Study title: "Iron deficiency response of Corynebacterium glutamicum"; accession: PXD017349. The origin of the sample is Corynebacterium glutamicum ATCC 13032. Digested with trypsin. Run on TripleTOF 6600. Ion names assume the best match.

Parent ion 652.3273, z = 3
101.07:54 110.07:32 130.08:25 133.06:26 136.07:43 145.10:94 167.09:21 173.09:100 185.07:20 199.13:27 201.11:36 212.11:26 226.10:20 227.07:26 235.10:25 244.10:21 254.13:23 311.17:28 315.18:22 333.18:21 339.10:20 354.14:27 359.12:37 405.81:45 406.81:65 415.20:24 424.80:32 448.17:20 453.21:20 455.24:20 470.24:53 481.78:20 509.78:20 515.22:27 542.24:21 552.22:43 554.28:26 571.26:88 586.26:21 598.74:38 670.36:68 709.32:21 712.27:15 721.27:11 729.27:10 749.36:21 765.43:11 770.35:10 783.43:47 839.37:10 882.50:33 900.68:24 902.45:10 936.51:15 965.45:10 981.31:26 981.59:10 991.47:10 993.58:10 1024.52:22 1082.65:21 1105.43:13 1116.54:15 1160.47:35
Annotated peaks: 101.07 is Q immonium; 110.07 is H immonium; 173.09 is b2; 333.18 is y3; 354.14 is internal-THD; 359.12 is internal-DQD; 453.21 is y4-NH3; 470.24 is y4; 670.36 is y6; 765.43 is y7-H2O; 783.43 is y7; 882.50 is y8; 981.59 is y9
Ranking:
  TAVDQDDQTVVIVTHDAK	0.90
Formula: C82H135N23O32; Matched intensity: 28%; Species: Corynebacterium glutamicum